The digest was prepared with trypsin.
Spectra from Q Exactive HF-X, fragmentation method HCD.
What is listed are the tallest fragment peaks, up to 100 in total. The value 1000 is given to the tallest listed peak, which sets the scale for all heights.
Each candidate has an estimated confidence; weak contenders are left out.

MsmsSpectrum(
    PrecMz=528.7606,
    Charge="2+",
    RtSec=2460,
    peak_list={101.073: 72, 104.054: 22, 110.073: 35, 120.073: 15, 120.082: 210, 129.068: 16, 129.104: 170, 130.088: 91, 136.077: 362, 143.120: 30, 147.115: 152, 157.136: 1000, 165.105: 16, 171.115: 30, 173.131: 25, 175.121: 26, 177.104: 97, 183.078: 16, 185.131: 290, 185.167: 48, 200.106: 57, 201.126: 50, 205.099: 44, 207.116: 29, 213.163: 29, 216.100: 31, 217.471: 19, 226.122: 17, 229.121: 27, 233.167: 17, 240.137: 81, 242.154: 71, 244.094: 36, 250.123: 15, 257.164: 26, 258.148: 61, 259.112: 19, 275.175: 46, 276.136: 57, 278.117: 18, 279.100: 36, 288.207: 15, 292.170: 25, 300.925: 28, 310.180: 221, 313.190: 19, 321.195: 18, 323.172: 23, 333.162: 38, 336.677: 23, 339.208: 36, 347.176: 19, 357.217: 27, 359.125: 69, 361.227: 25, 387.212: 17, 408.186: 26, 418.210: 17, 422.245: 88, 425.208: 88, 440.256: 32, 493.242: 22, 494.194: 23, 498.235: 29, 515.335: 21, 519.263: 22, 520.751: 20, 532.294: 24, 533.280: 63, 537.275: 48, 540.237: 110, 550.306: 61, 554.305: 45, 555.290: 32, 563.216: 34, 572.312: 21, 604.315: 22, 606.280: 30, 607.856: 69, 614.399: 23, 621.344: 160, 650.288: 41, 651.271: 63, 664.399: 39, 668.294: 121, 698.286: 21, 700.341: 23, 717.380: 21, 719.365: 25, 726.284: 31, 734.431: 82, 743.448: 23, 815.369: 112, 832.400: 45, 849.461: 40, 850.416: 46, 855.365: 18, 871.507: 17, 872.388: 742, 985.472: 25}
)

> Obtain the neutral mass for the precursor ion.
1055.507 Da, calculated as (m/z − 1.00728) × 2.

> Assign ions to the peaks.
147.115 is y1 +K | 310.180 is y2 +Y | 425.208 is y3 +D | 540.237 is y4 +D | 668.294 is y5 +Q | 815.369 is y6 +F | 408.186 is y6^2 | 872.388 is y7 +G | 985.472 is y8 +L | 493.242 is y8^2 | 185.131 is b2 +AL | 242.154 is b3 +G | 129.104 is y1-18 | 130.088 is y1-17 | 292.170 is y2-18 | 650.288 is y5-18 | 651.271 is y5-17 | 855.365 is y7-17 | 157.136 is a2 | 143.120 is int LG-28 | 171.115 is int LG | 177.104 is int GF-28 | 205.099 is int GF | 216.100 is int QD-28 | 244.094 is int QD | 276.136 is int FQ | 279.100 is int DY | 333.162 is int GFQ | 359.125 is int QDD | 101.073 is immonium Q | 120.082 is immonium F | 136.077 is immonium Y

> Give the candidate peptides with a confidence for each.
ALGFQDDYK
Conf.: 0.99
Probably co-isolated: EKVTNYDLAQFQK, 3+, precursor 528.61. Ions: 258.148 is b2 | 275.175 is y2 | 357.217 is b3 | 422.245 is y3 | 550.306 is y4 | 572.312 is b5 | 621.344 is y5 | 734.431 is y6 | 849.461 is y7